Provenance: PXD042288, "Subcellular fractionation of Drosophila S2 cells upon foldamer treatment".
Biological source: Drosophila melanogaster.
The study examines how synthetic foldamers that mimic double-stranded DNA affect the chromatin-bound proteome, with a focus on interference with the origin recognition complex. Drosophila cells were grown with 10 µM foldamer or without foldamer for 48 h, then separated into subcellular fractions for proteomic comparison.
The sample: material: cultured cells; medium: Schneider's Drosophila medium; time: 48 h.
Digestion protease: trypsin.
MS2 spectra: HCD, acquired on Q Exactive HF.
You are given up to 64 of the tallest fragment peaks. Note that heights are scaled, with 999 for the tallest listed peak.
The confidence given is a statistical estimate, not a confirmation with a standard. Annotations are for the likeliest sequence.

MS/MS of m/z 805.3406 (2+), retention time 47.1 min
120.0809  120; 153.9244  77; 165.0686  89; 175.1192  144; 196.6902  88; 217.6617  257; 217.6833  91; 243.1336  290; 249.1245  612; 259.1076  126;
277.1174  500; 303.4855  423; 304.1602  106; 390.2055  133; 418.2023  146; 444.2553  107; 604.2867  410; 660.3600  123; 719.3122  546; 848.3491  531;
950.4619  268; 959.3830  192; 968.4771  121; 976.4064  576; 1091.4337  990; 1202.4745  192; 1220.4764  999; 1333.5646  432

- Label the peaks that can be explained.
  175.1192 [y(1) +R], 304.1602 [y(2) +E], 418.2023 [y(3) +N], 604.2867 [y(4) +W], 719.3122 [y(5) +D], 848.3491 [y(6) +E], 976.4064 [y(7) +Q], 1091.4337 [y(8) +D], 1220.4764 [y(9) +E], 1333.5646 [y(10) +L], 277.1174 [b(2) +EF], 390.2055 [b(3) +L], 959.3830 [y(7)-17], 1202.4745 [y(9)-18], 259.1076 [b(2)-18], 249.1245 [a(2)], 243.1336 [int. LE], 120.0809 [immonium F]

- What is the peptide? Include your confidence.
  EFLEDQEDWNER (prob. 99%)